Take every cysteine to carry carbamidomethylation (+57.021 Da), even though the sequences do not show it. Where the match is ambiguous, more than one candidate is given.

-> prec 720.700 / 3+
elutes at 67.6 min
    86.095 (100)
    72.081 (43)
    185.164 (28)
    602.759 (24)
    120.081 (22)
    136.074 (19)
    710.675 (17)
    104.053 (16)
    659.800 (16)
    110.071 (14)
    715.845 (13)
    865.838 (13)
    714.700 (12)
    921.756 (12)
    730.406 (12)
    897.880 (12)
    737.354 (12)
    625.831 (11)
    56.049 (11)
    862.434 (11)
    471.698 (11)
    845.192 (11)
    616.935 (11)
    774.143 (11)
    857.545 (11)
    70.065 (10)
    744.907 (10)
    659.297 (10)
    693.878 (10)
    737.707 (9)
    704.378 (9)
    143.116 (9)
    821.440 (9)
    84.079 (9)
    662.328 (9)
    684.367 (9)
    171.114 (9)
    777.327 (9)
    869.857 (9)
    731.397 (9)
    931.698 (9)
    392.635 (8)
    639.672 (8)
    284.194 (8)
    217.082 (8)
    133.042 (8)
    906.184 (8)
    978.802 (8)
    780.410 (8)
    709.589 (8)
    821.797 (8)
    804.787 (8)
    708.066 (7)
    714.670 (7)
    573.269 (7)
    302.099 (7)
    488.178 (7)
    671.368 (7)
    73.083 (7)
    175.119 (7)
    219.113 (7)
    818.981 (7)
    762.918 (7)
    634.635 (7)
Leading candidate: DEGWLAEHMLILGITSPAGK plus a sodium ion in place of a proton (+21.982 Da), site not determined
Confidence in the match: 0.30
Other contenders: something else, probability 0.70
Neutral mass: 2159.078 Da
Ion assignments: y8 at 730.406, y14(2+) at 744.907, y15(2+) +A at 780.410, b3 +DEG at 302.099, b4 +W at 488.178, b10(2+) at 602.759, b11(2+) +I at 659.297, b12(2+) +L at 715.845, b8-18(2+) at 471.698, a2 at 217.082, p-18(3+) at 714.700, imm P at 70.065, imm L/I at 86.095, imm M at 104.053, imm H at 110.071

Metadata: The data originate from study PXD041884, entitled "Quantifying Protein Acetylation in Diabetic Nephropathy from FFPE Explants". In terms of species, the sample is from Homo sapiens. The sample: material: kidney explant tissue (formalin-fixed paraffin-embedded); clinical group: non-diabetic control. The protein sample was treated with trypsin for digestion. Fragment spectra were generated by CID and measured on 6550 iFunnel Q-TOF LC/MS.